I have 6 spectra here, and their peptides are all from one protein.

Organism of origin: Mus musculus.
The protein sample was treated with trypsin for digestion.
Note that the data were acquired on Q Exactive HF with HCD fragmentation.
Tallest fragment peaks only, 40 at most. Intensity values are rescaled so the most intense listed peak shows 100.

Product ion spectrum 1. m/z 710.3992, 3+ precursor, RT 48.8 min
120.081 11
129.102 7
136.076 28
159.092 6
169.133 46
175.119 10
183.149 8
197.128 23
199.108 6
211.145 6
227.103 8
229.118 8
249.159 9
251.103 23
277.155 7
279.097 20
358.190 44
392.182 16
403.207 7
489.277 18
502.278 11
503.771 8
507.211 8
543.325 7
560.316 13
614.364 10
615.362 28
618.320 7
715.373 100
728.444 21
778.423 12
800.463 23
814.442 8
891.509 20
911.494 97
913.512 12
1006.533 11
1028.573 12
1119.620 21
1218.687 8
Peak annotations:
175.119 y1+ +R
489.277 y4+ +VQS
618.320 y5+ +E
715.373 y6+ +P
358.190 y6++
814.442 y7+ +V
911.494 y8+ +P
211.145 b2+ +LP
615.362 b6+
728.444 b7+ +I
891.509 b8+ +Y
1119.620 b10+ +ID
560.316 b10++
1218.687 b11+ +V
183.149 a2+
169.133 internal VP-CO
197.128 internal VP
199.108 internal PE-CO
227.103 internal PE
229.118 internal ID
249.159 internal IY-CO
277.155 internal IY
392.182 internal YID
403.207 internal PPHA
502.278 internal PPHAV
136.076 Imm-Y
Best match: LPPHAVIYIDVPVPEVQSR
Certainty: 0.95

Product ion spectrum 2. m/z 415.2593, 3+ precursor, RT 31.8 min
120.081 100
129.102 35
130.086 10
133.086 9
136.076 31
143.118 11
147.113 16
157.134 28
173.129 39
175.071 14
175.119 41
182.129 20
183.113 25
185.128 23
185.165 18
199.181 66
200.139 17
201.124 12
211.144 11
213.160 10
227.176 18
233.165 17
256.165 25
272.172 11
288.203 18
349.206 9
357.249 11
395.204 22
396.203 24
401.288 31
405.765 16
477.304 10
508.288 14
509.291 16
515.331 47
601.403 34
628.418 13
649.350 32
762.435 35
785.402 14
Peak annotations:
147.113 y1+ +K
349.206 y3+ +TT
477.304 y4+ +K
649.350 y6+ +GD
762.435 y7+ +L
509.291 y10++ +AAI
227.176 b2+ +LL
129.102 y1-H2O+
130.086 y1-NH3+
199.181 a2+
256.165 internal LAA
Best match: LLAAILGDKTTK
Certainty: 0.99

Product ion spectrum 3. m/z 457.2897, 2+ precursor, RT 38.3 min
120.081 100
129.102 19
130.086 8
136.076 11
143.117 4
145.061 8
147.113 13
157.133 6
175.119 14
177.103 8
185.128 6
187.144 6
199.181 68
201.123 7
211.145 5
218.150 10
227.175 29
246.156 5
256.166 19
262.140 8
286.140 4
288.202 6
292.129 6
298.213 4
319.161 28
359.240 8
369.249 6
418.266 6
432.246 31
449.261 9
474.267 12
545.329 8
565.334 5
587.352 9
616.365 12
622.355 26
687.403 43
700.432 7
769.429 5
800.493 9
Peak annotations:
147.113 y1+ +K
262.140 y2+ +D
319.161 y3+ +G
432.246 y4+ +L
545.329 y5+ +I
616.365 y6+ +A
687.403 y7+ +A
800.493 y8+ +L
227.175 b2+ +LL
298.213 b3+ +A
369.249 b4+ +A
129.102 y1-H2O+
130.086 y1-NH3+
199.181 a2+
157.133 internal LA-CO
185.128 internal LA
256.166 internal LAA
286.140 internal LGD
Best match: LLAAILGDK
Certainty: 0.99

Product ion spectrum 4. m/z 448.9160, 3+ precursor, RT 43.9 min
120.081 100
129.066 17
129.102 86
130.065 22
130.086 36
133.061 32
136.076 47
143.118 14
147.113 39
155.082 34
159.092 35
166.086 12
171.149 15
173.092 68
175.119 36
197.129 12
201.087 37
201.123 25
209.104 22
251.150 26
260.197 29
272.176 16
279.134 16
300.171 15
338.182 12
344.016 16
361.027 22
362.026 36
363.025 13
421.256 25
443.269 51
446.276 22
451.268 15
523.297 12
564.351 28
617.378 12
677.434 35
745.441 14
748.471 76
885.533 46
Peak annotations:
147.113 y1+ +K
260.197 y2+ +L
446.276 y3+ +W
745.441 y5+ +WI
523.297 y8++ +GDK
201.087 b2+ +AE
129.102 y1-H2O+
130.086 y1-NH3+
173.092 a2+
159.092 Imm-W
Best match: AEVGDKWIWLK
Certainty: 0.99

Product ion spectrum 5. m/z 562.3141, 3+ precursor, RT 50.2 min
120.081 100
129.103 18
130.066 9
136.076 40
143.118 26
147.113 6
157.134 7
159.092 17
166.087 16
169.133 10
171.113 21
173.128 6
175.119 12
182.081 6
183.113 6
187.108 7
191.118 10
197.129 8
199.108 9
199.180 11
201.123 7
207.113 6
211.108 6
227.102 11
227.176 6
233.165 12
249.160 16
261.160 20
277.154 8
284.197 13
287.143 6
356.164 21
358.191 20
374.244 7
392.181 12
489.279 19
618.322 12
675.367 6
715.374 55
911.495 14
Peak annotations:
175.119 y1+ +R
489.279 y4+ +VQS
618.322 y5+ +E
715.374 y6+ +P
358.191 y6++
911.495 y8+ +PV
171.113 b2+ +AV
284.197 b3+ +I
675.367 b6+ +YID
143.118 a2+
392.181 internal YID
136.076 Imm-Y
Best match: AVIYIDVPVPEVQSR
Certainty: 0.99

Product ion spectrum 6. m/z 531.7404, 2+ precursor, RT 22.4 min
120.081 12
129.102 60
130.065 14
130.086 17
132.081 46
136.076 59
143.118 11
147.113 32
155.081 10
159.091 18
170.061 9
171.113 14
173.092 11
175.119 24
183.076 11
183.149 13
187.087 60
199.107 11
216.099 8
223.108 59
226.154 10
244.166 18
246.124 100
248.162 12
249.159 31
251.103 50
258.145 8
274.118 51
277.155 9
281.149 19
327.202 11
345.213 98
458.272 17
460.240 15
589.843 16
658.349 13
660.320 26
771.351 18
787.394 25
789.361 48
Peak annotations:
147.113 y1+ +K
248.162 y2+ +T
345.213 y3+ +P
460.240 y4+ +D
660.320 y6+ +AE
789.361 y7+ +E
274.118 b2+ +SW
129.102 y1-H2O+
130.086 y1-NH3+
327.202 y3-H2O+
771.351 y7-H2O+
246.124 a2+
171.113 internal PT-CO
199.107 internal PT
159.091 Imm-W
Best match: SWEAEDPTK
Certainty: 0.99

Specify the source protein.
NADH dehydrogenase [ubiquinone] 1 alpha subcomplex subunit 10, mitochondrial (Ndufa10, Q99LC3).

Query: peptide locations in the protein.
LLAAILGDK (40-48), LLAAILGDKTTK (40-51), LPPHAVIYIDVPVPEVQSR (199-217), AVIYIDVPVPEVQSR (203-217), SWEAEDPTK (260-268), AEVGDKWIWLK (345-355).

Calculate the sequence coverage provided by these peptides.
14% coverage, from 51 of 355 residues.